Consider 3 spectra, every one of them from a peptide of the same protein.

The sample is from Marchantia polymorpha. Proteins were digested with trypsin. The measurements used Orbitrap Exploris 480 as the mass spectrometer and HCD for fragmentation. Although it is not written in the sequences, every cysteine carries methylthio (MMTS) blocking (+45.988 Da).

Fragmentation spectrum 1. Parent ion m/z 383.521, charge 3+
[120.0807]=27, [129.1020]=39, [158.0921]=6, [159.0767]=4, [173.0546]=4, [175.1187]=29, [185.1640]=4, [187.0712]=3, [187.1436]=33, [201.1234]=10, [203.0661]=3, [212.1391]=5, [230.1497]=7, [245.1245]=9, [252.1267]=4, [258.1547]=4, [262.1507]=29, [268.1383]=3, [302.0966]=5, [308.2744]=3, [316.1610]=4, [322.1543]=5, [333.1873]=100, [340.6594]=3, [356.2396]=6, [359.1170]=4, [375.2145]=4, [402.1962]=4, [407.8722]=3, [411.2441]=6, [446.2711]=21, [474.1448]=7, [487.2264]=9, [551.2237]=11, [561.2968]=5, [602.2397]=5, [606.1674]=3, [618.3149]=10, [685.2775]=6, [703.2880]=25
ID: TKDGEGDIASR, almost certain
Peak assignments: {"y3": 333.1873, "y2": 262.1507, "y1": 175.1187, "b7": 703.2880, "y4": 446.2711, "y6": 618.3149, "y2-NH3": 245.1245, "b2": 230.1497, "b7-H2O": 685.2775, "y1-NH3": 158.0921, "int(DGE)": 302.0966, "y5": 561.2968, "b2-H2O": 212.1391, "y3-NH3": 316.1610, "int(DG)": 173.0546, "int(AS)": 159.0767, "int(DGEG)": 359.1170, "b4": 402.1962, "int(GE)": 187.0712}

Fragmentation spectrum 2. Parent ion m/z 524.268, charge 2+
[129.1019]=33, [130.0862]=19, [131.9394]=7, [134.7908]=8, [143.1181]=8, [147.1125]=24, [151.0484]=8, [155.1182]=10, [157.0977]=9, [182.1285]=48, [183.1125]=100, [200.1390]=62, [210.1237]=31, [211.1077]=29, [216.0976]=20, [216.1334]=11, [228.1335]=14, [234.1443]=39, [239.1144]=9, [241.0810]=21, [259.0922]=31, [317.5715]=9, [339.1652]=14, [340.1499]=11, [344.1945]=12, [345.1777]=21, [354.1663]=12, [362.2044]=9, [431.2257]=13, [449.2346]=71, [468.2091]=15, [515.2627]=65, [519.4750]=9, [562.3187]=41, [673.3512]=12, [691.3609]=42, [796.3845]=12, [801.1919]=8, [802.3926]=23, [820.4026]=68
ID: QVEELSQSK, almost certain
Peak assignments: {"y4": 449.2346, "y7": 820.4026, "prec-H2O 2+": 515.2627, "a2": 200.1390, "y6": 691.3609, "y5": 562.3187, "y2": 234.1443, "y1-H2O": 129.1019, "int(EE)": 259.0922, "b2-H2O": 210.1237, "b2-NH3": 211.1077, "y1": 147.1125, "y7-H2O": 802.3926, "y3-NH3": 345.1777, "int(EE-H2O)": 241.0810, "int(SQ)": 216.0976, "y1-NH3": 130.0862, "b4-H2O": 468.2091, "b2": 228.1335, "b3-H2O": 339.1652, "y4-H2O": 431.2257, "b7-H2O": 796.3845, "y3-H2O": 344.1945, "y6-H2O": 673.3512, "b3-NH3": 340.1499, "y2-H2O": 216.1334, "y3": 362.2044}

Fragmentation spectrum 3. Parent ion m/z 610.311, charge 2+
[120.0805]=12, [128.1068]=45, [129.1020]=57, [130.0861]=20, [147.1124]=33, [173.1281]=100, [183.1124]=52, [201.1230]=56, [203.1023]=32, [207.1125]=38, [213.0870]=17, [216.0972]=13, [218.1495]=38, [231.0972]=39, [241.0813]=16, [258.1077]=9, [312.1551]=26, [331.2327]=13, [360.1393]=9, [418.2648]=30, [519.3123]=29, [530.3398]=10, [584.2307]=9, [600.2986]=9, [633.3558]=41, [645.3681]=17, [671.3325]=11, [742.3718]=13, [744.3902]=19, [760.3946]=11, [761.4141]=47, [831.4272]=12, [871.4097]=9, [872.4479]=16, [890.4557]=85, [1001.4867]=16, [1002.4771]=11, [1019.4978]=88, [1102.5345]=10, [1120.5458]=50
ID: VTEEQNTSLAK, almost certain
Peak assignments: {"a2": 173.1281, "y9": 1019.4978, "y8": 890.4557, "y1-H2O": 129.1020, "b2": 201.1230, "b2-H2O": 183.1124, "y10": 1120.5458, "y7": 761.4141, "y6": 633.3558, "int(TE)": 231.0972, "y2": 218.1495, "y1": 147.1124, "int(TE-CO)": 203.1023, "y4": 418.2648, "y5": 519.3123, "b3-H2O": 312.1551, "y1-NH3": 130.0861, "y7-NH3": 744.3902, "int(TE-H2O)": 213.0870, "y8-H2O": 872.4479, "y9-H2O": 1001.4867, "int(NT)": 216.0972, "y3": 331.2327, "b9": 1002.4771, "y10-H2O": 1102.5345, "int(TEE)": 360.1393, "int(EQ)": 258.1077}

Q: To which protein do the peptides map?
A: Uncharacterized protein (AXG93_1862s1210, A0A176W837).